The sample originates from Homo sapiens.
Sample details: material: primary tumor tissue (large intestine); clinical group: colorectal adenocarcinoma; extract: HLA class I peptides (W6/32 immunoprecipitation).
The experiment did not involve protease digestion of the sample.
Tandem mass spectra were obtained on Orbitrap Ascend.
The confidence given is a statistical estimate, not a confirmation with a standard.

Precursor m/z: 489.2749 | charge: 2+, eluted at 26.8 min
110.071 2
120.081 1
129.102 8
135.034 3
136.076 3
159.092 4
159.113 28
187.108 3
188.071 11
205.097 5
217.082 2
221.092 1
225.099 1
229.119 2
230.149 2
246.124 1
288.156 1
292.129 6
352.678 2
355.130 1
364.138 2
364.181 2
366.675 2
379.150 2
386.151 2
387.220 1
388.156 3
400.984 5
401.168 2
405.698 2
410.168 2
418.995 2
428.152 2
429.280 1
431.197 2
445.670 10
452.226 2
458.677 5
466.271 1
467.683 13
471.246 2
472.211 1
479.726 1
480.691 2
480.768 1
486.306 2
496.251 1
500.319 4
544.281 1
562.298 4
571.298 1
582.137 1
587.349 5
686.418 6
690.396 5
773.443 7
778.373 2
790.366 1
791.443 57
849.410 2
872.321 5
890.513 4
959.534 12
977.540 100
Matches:
#1 SVTKKAASW | 0.99
Elemental formula: C44H72N12O13
Monoisotopic mass: 976.5342 Da
Mass error: +1.1 ppm
Intensity explained: 62%
Bonds covered: 6 of 8
From protein: Membrane-bound transcription factor site-1 protease (MBTPS1, Q14703)
Position in protein: 567-575
Species: Homo sapiens
Neutral mass: 976.535 Da
Ions assigned: 977.540 -> p; 791.443 -> y7; 159.113 -> a2; 773.443 -> b8; 292.129 -> y2; 686.418 -> b7; 690.396 -> y6; 205.097 -> y1; 890.513 -> y8; 562.298 -> y5; 159.092 -> imm W; 187.108 -> b2; 387.220 -> y7-H2O^2+; 544.281 -> y5-H2O; 480.768 -> p-NH3^2+; 429.280 -> int TKKA; 288.156 -> b3